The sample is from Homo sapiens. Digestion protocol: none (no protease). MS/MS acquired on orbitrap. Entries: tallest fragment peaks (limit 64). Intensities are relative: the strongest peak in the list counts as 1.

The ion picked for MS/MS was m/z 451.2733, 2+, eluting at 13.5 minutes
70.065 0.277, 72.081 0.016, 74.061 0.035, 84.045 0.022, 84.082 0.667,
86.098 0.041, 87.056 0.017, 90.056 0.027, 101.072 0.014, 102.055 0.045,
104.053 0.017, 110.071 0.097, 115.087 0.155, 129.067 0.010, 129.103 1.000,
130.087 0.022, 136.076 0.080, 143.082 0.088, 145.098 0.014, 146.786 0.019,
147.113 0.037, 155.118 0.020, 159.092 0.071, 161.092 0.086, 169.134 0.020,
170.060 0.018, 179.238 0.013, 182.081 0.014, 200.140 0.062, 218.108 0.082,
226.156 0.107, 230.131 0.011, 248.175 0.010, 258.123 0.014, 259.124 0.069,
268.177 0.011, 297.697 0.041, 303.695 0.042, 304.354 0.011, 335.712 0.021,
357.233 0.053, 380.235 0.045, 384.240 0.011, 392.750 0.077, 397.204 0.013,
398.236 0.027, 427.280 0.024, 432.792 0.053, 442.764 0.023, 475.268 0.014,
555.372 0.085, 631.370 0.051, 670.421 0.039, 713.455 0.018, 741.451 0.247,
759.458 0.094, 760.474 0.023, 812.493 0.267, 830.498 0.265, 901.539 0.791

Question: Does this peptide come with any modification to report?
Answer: None.

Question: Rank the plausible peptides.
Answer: AAKRKWAA
Estimated probability: 99%

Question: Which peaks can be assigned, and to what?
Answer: imm(K-17) (84.08); y1 (90.06); a2 (115.09); b2 (143.08); imm(W) (159.09); y2 (161.09); y6^2 (380.24); b7-17^2 (398.24); b4 (427.28); precursor-17^2 (442.76); y4 (475.27); b5 (555.37); y5 (631.37); a6 (713.46); b6 (741.45); y6 (759.46); b7 (812.49); y7 (830.50); precursor (901.54)